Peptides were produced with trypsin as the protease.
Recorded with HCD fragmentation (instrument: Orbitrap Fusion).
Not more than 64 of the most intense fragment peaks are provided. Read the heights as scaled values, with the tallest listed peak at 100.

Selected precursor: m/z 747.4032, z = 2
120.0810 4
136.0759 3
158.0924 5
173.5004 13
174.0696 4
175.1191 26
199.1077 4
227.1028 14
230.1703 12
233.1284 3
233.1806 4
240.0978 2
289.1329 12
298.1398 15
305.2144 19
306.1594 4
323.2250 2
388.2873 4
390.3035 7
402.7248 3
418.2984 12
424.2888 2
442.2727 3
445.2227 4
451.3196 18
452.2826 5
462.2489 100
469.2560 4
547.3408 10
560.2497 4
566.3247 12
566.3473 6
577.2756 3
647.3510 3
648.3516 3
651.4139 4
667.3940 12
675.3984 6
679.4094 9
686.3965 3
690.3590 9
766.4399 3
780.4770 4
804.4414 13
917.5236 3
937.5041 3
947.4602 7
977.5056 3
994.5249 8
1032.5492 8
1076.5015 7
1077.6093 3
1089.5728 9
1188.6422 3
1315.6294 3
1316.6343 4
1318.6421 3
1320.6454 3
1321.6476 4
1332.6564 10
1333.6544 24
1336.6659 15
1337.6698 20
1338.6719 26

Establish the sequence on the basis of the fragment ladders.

Since the precursor at m/z 747.4032 has charge 2+, its neutral mass is 1492.792 Da.

In the y series, reading runs from the C-terminus and begins at water plus a proton (19.018):
y1 175.1191: +156.1013 = R
y2 306.1594: +131.0403 = M
y(n) 462.2489: +156.0895 = a gap consistent with R, or G + V
y(n) 577.2756: +115.0267 = D
y(n) 690.3590: +113.0834 = L/I
y(n) 947.4602: +257.1012 = a gap consistent with A + W, or C(+57.02) + P, or E + Q
y(n) 1076.5015: +129.0413 = E
Gap from the last y ion to MH+: 417.30 = L/I with the terminal +304.21

From a start of one proton (1.007), the b ions read from the N-terminal end:
b1 418.2984: +417.2911 = L/I with the terminal +304.21
b2 547.3408: +129.0424 = E
b3 675.3984: +128.0576 = Q
b4 804.4414: +129.0430 = E
b5 917.5236: +113.0822 = L/I
b6 1032.5492: +115.0256 = D
b7 1089.5728: +57.0236 = G
b8 1188.6422: +99.0694 = V
From the final b ion to the whole peptide (MH+ minus water): 287.15 = a gap consistent with M + R, or T + W

For the matched peptide, [TMTpro]-LEQEIDGVMR, the calculated mass is 1492.788 Da. The steps do not tell L from I, so the letters chosen there are not shown by the ladders.

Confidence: very high
Peaks accounted for:
mz,ion
462.2489,y4+
175.1191,y1+
305.2144,intact tag
804.4414,b4+
418.2984,b1+
289.1329,y2-NH3+
547.3408,b2+
690.3590,y6+
1089.5728,b7+
1032.5492,b6+
947.4602,y8+
390.3035,a1+
1076.5015,y9+
675.3984,b3+
158.0924,y1-NH3+
560.2497,y5-NH3+
445.2227,y4-NH3+
306.1594,y2+
917.5236,b5+
577.2756,y5+
1188.6422,b8+